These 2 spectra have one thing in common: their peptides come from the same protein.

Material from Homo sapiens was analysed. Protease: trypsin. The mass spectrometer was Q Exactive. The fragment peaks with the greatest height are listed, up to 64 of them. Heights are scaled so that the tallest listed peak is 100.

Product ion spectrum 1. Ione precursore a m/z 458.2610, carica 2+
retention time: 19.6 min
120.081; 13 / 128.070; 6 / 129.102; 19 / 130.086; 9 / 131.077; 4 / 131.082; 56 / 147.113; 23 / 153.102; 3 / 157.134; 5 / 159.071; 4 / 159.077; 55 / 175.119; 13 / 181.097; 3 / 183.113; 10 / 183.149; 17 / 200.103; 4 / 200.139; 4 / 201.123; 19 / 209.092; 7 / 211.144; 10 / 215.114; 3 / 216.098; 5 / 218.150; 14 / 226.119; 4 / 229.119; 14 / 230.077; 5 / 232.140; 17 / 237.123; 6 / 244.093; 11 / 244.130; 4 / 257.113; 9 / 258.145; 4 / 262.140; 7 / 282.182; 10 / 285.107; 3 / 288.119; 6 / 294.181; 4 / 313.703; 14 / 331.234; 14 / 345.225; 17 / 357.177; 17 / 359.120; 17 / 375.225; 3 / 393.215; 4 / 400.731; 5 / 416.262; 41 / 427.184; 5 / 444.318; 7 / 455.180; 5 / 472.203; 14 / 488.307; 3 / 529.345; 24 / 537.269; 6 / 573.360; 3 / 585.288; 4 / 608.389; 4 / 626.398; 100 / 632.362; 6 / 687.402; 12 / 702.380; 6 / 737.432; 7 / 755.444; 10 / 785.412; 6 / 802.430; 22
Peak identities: 147.113: y1 +K, 218.150: y2 +A, 331.234: y3 +L, 444.318: y4 +L, 573.360: y5 +E, 687.402: y6 +N, 802.430: y7 +N(+0.98), 229.119: b2 +LN(+0.98), 472.203: b4 +NE, 585.288: b5 +L, 129.102: y1-H2O, 130.086: y1-NH3, 200.139: y2-H2O, 455.180: b4-NH3, 201.123: a2, 357.177: int NEL, 359.120: int N(+0.98)NE
Peptide: LN(+0.98)NELLAK (confident)

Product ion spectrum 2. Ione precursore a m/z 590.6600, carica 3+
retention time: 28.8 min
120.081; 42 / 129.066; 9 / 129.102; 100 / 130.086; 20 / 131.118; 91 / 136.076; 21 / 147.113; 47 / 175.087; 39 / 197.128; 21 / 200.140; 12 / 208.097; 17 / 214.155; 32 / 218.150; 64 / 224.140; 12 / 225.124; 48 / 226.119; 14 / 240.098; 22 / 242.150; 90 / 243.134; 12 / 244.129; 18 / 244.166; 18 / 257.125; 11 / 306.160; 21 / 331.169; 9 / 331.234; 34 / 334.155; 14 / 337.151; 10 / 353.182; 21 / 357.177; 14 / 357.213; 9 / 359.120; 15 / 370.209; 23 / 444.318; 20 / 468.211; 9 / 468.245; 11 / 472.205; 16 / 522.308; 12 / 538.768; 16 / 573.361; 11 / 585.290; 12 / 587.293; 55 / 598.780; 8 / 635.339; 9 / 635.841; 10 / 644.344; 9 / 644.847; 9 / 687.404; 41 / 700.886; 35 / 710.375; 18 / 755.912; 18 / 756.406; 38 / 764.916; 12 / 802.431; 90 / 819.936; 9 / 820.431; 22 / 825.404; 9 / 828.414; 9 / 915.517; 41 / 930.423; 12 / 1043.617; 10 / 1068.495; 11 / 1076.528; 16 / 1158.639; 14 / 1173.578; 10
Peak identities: 147.113: y1 +K, 218.150: y2 +A, 331.234: y3 +L, 444.318: y4 +L, 573.361: y5 +E, 687.404: y6 +N, 802.431: y7 +N(+0.98), 915.517: y8 +L, 1043.617: y9 +K, 522.308: y9^2, 1158.639: y10 +D, 644.344: y11^2 +E, 700.886: y12^2 +L, 764.916: y13^2 +Q, 242.150: b2 +LQ, 370.209: b3 +Q, 129.102: y1-H2O, 130.086: y1-NH3, 200.140: y2-H2O, 635.339: y11-H2O^2, 755.912: y13-H2O^2, 756.406: y13-NH3^2, 819.936: y14-H2O^2, 820.431: y14-NH3^2, 224.140: b2-H2O, 225.124: b2-NH3, 353.182: b3-NH3, 214.155: a2, 243.134: int LE, 244.129: int DK, 257.125: int QQ, 357.177: int NEL, 357.213: int DKL, 359.120: int N(+0.98)NE, 472.205: int LN(+0.98)NE, 635.841: y11-H2O^2 isotope, 644.847: y11^2 isotope
Peptide: LQQLEDKLN(+0.98)NELLAK (confident)

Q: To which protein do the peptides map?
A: Alpha-1-antiproteinase (SERPINA1, P34955, Bos taurus).

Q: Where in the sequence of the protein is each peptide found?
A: LQQLEDKLNNELLAK (282-296), LNNELLAK (289-296).

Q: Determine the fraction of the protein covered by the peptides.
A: They cover 15 of 416 residues (4%).